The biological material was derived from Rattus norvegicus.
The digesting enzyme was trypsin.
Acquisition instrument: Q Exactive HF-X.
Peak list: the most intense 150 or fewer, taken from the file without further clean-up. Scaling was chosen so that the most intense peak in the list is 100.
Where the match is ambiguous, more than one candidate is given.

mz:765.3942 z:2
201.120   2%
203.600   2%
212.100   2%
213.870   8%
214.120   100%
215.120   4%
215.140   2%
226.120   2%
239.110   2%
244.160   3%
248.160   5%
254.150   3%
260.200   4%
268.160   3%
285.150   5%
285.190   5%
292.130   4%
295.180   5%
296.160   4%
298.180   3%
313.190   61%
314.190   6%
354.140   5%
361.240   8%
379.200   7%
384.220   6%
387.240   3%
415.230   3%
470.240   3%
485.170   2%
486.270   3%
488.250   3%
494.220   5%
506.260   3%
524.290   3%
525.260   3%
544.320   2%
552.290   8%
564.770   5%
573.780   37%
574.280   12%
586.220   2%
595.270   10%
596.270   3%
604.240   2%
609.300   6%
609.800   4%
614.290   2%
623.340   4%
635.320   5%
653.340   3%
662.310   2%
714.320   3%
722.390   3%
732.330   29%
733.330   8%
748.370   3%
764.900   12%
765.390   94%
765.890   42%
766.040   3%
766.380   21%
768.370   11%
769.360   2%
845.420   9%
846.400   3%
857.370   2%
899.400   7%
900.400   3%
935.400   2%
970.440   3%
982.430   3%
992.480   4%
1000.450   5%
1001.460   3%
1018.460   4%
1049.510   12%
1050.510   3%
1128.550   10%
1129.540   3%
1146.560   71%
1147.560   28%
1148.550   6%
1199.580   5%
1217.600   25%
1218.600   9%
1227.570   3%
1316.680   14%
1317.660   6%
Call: NVVAPGFIHTDMTK (99%)
Elemental formula: C68H108N18O20S
Bonds covered: 11 of 13
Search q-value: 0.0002
Protein: 3-oxoacyl-[acyl-carrier-protein] reductase (Cbr4, Q7TS56)
Residues: 173-186
Protein's organism: Rattus norvegicus
Termini: one end was not made by the enzyme
Residues whose order the peaks leave open: N1-V2, T13-K14
Assigned peaks: 214.120 [b2]; 226.120 [internal-APG]; 248.160 [y2]; 285.190 [a3]; 295.180 [b3-H2O]; 296.160 [b3-NH3]; 313.190 [b3]; 314.190 [b3 iso1]; 354.140 [internal-HTD]; 379.200 [y3]; 384.220 [b4]; 415.230 [internal-PGFI]; 494.220 [y4]; 525.260 [y9++]; 552.290 [internal-PGFIH]; 564.770 [y10-H2O++]; 573.780 [y10++]; 574.280 [y10++ iso1]; 595.270 [y5]; 596.270 [y5 iso1]; 609.300 [y11++]; 609.800 [y11++ iso1]; 653.340 [internal-PGFIHT]; 714.320 [y6-H2O]; 732.330 [y6]; 733.330 [y6 iso1]; 765.390 [precursor++]; 765.890 [precursor++ iso1]; 845.420 [y7]; 992.480 [y8]; 1049.510 [y9]; 1050.510 [y9 iso1]; 1128.550 [y10-H2O]; 1146.560 [y10]; 1147.560 [y10 iso1]; 1199.580 [y11-H2O]; 1217.600 [y11]; 1218.600 [y11 iso1]; 1316.680 [y12]